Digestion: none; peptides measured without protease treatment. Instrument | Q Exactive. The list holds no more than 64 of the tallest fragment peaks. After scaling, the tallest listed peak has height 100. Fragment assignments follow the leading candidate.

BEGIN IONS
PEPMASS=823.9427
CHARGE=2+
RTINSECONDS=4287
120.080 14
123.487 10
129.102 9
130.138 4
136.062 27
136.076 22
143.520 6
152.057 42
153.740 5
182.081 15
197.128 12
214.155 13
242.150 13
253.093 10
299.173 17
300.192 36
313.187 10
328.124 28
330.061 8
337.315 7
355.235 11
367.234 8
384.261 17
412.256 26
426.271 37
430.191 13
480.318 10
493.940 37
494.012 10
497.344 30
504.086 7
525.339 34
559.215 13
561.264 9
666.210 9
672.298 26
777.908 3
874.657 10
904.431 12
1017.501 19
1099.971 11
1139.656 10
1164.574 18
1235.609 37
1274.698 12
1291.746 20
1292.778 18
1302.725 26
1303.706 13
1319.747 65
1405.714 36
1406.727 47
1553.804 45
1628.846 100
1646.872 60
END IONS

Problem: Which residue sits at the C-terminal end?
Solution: G (glycine).

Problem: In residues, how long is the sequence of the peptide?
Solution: 15 residues long.

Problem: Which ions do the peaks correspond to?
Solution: 328.124 y3 +HDG; 904.431 y8; 1017.501 y9 +L; 1164.574 y10 +F; 1235.609 y11 +A; 1405.714 y13 +GL; 242.150 b2 +QL; 299.173 b3 +G; 412.256 b4 +L; 1319.747 b12; 1139.656 b11-NH3; 1302.725 b12-NH3; 1553.804 b14-H2O; 777.908 b14-NH3^2+; 214.155 a2; 384.261 a4; 1291.746 a12; 1646.872 p; 355.235 int. LGLA; 120.080 imm(F); 136.076 imm(Y); 1406.727 y13 isotope

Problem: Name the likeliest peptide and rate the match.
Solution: QLGLAFLRGLSYHDG
Probability correct: 99%

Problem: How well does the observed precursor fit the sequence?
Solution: The m/z should be 823.9361 in theory, so the error is +8.0 ppm.

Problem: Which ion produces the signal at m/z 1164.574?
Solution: The peak at m/z 1164.574 is y10: the last 10 residues (FLRGLSYHDG), charge 1+.

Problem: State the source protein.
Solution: Tumor necrosis factor ligand superfamily member 14 (TNFSF14, O43557), residues 117 to 131.

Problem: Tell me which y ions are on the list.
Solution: y3, y8, y9, y10, y11 and y13.